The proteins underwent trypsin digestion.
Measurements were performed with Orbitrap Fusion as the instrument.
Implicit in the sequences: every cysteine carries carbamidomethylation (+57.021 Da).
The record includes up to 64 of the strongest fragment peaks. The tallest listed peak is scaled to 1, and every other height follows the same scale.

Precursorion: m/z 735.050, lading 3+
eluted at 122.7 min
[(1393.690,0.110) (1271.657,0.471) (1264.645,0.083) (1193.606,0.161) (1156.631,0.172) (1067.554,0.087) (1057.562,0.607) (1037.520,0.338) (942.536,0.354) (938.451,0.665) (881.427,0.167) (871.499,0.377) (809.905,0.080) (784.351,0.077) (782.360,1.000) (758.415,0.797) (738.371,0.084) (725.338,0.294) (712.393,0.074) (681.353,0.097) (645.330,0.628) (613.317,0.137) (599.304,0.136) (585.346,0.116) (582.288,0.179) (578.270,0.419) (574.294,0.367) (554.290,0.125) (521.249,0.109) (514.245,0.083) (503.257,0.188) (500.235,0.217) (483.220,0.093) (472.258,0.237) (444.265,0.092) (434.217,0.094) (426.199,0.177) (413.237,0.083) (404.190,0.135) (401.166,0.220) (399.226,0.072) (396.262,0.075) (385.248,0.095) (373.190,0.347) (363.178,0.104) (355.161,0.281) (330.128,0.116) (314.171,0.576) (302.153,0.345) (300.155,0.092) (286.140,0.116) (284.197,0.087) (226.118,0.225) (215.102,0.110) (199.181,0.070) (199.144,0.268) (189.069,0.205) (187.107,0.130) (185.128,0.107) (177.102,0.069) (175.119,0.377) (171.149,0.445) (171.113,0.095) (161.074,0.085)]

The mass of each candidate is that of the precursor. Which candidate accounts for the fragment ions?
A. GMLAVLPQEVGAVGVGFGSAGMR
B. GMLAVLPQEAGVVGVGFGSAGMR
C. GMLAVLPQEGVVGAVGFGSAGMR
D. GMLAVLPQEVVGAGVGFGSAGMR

Result: B, GMLAVLPQEAGVVGVGFGSAGMR. Count of matched b and y ions: 18 for A, 20 for B, 16 for C and 17 for D.

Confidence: 0.99
Assigned peaks: {"y1": 175.12, "y3": 363.18, "y4": 434.22, "y5": 521.25, "y6": 578.27, "y7": 725.34, "y8": 782.36, "y9": 881.43, "y10": 938.45, "y11": 1037.52, "y13": 1193.61, "y14": 1264.65, "y15": 1393.69, "y17 2+": 809.91, "b2": 189.07, "b3": 302.15, "b4": 373.19, "b5": 472.26, "b6": 585.35, "b11": 1067.55, "a2": 161.07, "a5": 444.27, "int(LAV)": 284.20, "int(PQE)": 355.16, "int(PQEA)": 426.20, "int(PQEAG)": 483.22, "int(PQEAGV)": 582.29}
Probably mixed in: VVDVDAILAAVNDR (2+, m/z 735.40): b2 199.14, b3 314.17, y3 404.19, b4 413.24, y4 503.26, y5 574.29, b6 599.30, y6 645.33, y7 758.42, y8 871.50, y9 942.54, y10 1057.56, y11 1156.63, y12 1271.66